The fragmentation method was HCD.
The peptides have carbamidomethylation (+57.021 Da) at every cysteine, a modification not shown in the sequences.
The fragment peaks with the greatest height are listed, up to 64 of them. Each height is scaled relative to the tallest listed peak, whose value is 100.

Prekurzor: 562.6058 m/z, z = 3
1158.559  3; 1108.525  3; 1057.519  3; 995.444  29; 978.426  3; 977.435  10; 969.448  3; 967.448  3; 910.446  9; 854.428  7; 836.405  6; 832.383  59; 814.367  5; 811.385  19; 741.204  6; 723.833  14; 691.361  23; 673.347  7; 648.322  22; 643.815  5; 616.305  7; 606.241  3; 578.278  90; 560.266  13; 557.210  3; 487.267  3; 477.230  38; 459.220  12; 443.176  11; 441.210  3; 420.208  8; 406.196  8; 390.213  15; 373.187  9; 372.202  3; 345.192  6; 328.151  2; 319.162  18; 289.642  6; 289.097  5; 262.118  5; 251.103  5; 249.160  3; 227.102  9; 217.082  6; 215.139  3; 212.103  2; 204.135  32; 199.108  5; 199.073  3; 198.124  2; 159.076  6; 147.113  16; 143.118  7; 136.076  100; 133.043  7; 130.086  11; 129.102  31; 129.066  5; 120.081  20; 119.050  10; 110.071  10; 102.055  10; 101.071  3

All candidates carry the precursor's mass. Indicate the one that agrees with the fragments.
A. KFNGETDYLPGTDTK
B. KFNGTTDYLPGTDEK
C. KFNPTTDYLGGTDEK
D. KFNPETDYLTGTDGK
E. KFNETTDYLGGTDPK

KFNPETDYLTGTDGK (D). Matched ions (b and y): 2 for A, 3 for B, 5 for C, 16 for D and 2 for E.

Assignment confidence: 99%
Labelled peaks: imm(Y) 136.076; y6 578.278; b7 832.383; y5 477.230; y2 204.135; y1-18 129.102; b8 995.444; y7 691.361; imm(F) 120.081; y3 319.162; y1 147.113; b3 390.213; y6-18 560.266; y5-18 459.220; int PETD 443.176; y1-17 130.086; imm(E) 102.055; b8-18 977.435; int PE 227.102; b3-17 373.187; y4 420.208; b5 616.305; y7-18 673.347; y8 854.428; int TG 159.076; y8-18 836.405; int TD 217.082; y6^2 289.642; int FN 262.118; b7-18 814.367; int PE-28 199.108; b9 1108.525; b4 487.267; b3-18 372.202; int LT 215.139; a8 967.448; b8-17 978.426; int TD-18 199.073; y9 969.448; int PETDY 606.241; int NP 212.103; int PET 328.151